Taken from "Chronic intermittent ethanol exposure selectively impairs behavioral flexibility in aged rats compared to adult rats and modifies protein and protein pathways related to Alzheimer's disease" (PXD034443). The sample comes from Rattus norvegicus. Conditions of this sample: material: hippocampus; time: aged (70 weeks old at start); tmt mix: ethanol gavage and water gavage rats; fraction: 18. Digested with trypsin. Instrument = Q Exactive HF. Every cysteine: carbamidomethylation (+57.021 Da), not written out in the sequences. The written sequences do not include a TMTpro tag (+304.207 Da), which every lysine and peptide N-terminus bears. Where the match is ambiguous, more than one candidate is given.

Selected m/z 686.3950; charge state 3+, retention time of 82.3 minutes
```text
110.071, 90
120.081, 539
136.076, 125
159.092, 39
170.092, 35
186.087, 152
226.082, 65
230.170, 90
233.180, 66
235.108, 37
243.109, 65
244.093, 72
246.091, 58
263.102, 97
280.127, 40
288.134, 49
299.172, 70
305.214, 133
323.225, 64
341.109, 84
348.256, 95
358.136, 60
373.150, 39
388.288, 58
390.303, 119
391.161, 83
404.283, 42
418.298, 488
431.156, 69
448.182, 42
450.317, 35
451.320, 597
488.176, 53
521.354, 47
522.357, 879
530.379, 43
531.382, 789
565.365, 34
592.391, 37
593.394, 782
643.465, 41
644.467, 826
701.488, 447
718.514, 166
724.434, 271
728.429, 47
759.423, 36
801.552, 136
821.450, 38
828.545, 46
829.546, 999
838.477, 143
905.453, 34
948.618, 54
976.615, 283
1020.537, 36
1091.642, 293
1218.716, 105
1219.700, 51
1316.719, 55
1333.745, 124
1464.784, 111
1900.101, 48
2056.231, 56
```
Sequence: IILGQFDQNMAAK, 99%
Mods: only the fixed ones | Molecular formula: C80[13C]14H155N19[15N]4O25S | Monoisotopic mass: 2056.1636 Da | Error: -0.2 ppm | Intensity explained: 82% | Protein: Gamma-aminobutyric acid type B receptor subunit 2 (Gabbr2, O88871) | Observed mass: 2056.163 Da | Residues the ladder does not order: none
Peak assignments: 120.081 Imm-F; 186.087 internal GQ; 235.108 internal FD-CO; 243.109 internal QN; 244.093 internal DQ; 246.091 internal NM; 263.102 internal FD; 299.172 internal LGQ; 305.214 whole tag; 358.136 internal DQN; 390.303 a1; 391.161 internal QFD; 418.298 b1; 448.182 internal GQFD; 451.320 y1; 522.357 y2; 531.382 b2; 593.394 y3; 644.467 b3; 701.488 b4; 724.434 y4; 801.552 a5; 821.450 y5-NH3; 829.546 b5; 838.477 y5; 948.618 a6; 976.615 b6; 1091.642 b7; 1219.700 b8; 1316.719 b9-NH3; 1333.745 b9; 1464.784 b10